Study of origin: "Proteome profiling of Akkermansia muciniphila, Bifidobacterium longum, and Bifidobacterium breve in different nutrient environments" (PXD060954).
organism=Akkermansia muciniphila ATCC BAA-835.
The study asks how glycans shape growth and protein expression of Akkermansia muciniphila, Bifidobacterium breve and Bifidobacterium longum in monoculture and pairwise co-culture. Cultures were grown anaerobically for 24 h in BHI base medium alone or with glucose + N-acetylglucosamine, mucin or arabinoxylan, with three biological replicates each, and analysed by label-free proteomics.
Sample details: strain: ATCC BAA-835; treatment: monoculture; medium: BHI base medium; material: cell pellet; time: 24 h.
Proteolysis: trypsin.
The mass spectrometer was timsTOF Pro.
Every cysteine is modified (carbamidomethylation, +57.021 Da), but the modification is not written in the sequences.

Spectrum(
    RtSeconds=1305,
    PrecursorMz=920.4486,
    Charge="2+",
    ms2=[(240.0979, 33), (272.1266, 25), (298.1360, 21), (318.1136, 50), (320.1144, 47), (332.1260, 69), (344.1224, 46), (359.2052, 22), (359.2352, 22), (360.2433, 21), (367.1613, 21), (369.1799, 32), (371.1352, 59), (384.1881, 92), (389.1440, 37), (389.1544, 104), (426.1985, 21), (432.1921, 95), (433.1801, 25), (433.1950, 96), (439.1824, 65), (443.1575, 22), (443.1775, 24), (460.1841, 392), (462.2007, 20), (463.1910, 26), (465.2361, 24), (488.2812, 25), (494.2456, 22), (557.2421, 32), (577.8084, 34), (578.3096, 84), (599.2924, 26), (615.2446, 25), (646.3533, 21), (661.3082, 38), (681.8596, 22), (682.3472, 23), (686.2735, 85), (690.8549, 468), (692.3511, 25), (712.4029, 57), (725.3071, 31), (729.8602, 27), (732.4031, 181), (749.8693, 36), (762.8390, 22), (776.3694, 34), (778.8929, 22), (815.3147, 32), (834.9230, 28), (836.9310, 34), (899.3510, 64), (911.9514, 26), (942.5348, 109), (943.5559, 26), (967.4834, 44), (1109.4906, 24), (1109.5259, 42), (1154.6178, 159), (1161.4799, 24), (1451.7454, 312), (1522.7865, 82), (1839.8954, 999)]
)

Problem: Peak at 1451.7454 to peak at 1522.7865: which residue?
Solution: A difference of 71.0411 is observed; it matches alanine (A), residue mass 71.0371.

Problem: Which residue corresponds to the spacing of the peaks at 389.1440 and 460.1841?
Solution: The two peaks differ by 71.0401; this matches alanine (A), residue mass 71.0371.

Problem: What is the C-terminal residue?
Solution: R, that is, arginine.

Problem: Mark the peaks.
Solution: 359.2352 -> y(3) +AIR, 488.2812 -> y(4) +E, 732.4031 -> y(6) +PF, 942.5348 -> y(8) +PL, 1154.6178 -> y(10) +PD, 577.8084 -> y(10)(2+), 690.8549 -> y(12)(2+) +PE, 1451.7454 -> y(13) +A, 1522.7865 -> y(14) +A, 318.1136 -> b(3) +GME, 389.1440 -> b(4) +A, 460.1841 -> b(5) +A, 557.2421 -> b(6) +P, 686.2735 -> b(7) +E, 681.8596 -> y(12)-18(2+), 682.3472 -> y(12)-17(2+), 371.1352 -> b(4)-18, 432.1921 -> a(5), 911.9514 -> p-17(2+), 1839.8954 -> p, 298.1360 -> internal APE, 332.1260 -> internal MEA, 439.1824 -> internal PEPD

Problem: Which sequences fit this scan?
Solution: GMEAAPEPDPLPFEAIR (99%)

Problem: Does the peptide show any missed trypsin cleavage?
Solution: The peptide contains none.

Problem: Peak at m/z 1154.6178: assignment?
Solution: The signal at m/z 1154.6178 is annotated y(10): the last 10 residues (PDPLPFEAIR), charge 1+.

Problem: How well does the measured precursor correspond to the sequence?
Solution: m/z calculated: 920.4509. Resulting error: -2.5 ppm.